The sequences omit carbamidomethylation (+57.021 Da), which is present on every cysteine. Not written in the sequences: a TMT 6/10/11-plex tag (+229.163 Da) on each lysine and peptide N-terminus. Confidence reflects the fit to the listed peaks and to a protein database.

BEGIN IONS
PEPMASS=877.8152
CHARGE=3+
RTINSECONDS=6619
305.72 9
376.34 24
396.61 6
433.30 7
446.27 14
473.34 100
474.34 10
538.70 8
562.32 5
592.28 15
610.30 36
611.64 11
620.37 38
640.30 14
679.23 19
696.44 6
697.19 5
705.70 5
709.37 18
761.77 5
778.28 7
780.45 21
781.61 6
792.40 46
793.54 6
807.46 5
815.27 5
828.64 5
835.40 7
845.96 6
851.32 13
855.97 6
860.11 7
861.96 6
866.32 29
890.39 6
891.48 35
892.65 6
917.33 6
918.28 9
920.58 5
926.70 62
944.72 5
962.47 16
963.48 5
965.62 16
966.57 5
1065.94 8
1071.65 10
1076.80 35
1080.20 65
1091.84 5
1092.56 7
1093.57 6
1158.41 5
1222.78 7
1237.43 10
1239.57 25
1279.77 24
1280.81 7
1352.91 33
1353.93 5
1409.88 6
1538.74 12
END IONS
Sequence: SFGSAIVANYLGEQNAAVHPK (confidence 0.99)
Mods: only the fixed ones | Elemental formula: C113[13C]8H189N29[15N]2O34 | Calculated mass: 2630.4222 Da | Precursor mass error: +0.6 ppm | Bond coverage: 17 of 20 | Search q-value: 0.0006 | Termini: one end was not made by the enzyme
Annotated peaks: 305.72 y3^2 | 376.34 y1 | 446.27 b2-H2O or b7^2 | 473.34 y2 | 474.34 y2 13C | 592.28 y3-H2O | 610.30 y3 | 620.37 b10^2 | 640.30 y10^2 | 679.23 b5 | 696.44 b12-H2O^2 | 709.37 y4 | 778.28 y12^2 | 780.45 y5 | 781.61 y5 13C | 792.40 b6 | 793.54 b6 13C | 835.40 y13^2 | 851.32 y6 | 861.96 y14-H2O^2 | 891.48 b7 | 892.65 b7 13C | 920.58 y15^2 | 926.70 b16^2 | 962.47 b8 | 963.48 b8 13C | 965.62 y7 | 966.57 y7 13C | 1076.80 b9 | 1080.20 b19^2 | 1158.41 y20^2 | 1222.78 y9 | 1239.57 b10 | 1279.77 y10 | 1280.81 y10 13C | 1352.91 b11 | 1353.93 b11 13C | 1409.88 b12 | 1538.74 b13

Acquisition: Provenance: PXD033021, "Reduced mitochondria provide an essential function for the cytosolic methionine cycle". Sample organism: Paratrimastix pyriformis. Experimental condition: material: cells; tmt channels: differential centrifugation subcellular fractions (LOPIT). Digestion of the proteins employed trypsin. Acquisition details: instrument Orbitrap Fusion, fragmentation CID. Fragment masses are of low resolution, good to about 0.5 m/z.